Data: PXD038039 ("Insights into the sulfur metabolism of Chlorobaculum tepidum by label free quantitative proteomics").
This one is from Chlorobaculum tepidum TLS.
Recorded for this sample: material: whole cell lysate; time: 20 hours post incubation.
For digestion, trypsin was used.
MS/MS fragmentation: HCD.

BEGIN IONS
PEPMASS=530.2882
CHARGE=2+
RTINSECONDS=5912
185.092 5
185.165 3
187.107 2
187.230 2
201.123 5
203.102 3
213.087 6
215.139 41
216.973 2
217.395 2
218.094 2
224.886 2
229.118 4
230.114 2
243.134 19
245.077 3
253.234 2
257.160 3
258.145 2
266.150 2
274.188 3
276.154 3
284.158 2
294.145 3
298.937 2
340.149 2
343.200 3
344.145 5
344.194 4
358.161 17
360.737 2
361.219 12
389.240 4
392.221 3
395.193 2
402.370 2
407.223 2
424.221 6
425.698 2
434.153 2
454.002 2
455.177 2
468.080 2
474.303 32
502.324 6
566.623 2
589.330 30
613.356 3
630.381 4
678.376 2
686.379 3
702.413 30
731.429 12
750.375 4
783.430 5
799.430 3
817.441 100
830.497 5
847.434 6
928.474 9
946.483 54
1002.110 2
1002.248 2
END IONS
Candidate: IEDLDLSVR, 0.99
Mods: none
Intensity explained: 74%
Bond coverage: 7 of 8
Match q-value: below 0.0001
From protein: DNA-directed RNA polymerase subunit alpha (rpoA, Q8KAJ8)
Position in protein: 260-268
Protein's organism: Chlorobaculum tepidum
Residues whose order the peaks leave open: V8-R9
Interpreted peaks:
y(2)	274.188
y(3)	361.219
y(4)	474.303
y(5)	589.330
y(6)	702.413
y(7)	817.441
y(8)	946.483
b(2)	243.134
b(3)	358.161
y(2)-NH3	257.160
y(3)-NH3	344.194
y(6)-NH3 2+	343.200
y(7)-H2O	799.430
y(8)-H2O	928.474
b(3)-H2O	340.149
a(2)	215.139
internal-SV	187.107
internal-LS	201.123
internal-DL	229.118
internal-ED	245.077
internal-DLD	344.145
Probably co-isolated: ETVTQLLEK/2 at m/z 530.80, with y(2) 276.154, y(3) 389.240, y(4) 502.324, y(5) 630.381, y(6) 731.429, y(7) 830.497